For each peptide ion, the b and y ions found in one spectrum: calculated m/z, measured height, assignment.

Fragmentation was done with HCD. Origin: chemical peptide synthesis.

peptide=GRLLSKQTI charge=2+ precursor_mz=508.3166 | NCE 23
132.102;6 <y1>
214.130;7 <b2>
233.150;48 <y2>
361.208;16 <y3>
392.245;27 <b7++>
440.298;20 <b4>
442.769;100 <b8++>
489.303;5 <y4>
527.330;15 <b5>
576.335;8 <y5>
655.425;67 <b6>
689.419;2 <y6>
783.484;59 <b7>
802.503;5 <y7>

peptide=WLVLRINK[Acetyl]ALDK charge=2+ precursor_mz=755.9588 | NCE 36
147.113;74 <y1>
262.140;100 <y2>
300.171;52 <b2>
375.224;32 <y3>
399.239;15 <b3>
446.261;19 <y4>
533.332;34 <b8++>
616.366;14 <y5>
895.551;13 <b7>
1112.679;32 <y9>
1136.694;57 <b9>
1211.747;63 <y10>
1249.778;39 <b10>
1364.805;62 <b11>

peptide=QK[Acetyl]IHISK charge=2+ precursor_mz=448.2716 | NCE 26
147.113;43 <y1>
234.145;100 <y2>
299.171;17 <b2>
347.229;45 <y3>
375.219;7 <b6++>
384.242;3 <y6++>
412.255;7 <b3>
484.288;64 <y4>
549.314;15 <b4>
597.372;64 <y5>
662.398;14 <b5>
749.430;13 <b6>
767.477;13 <y6>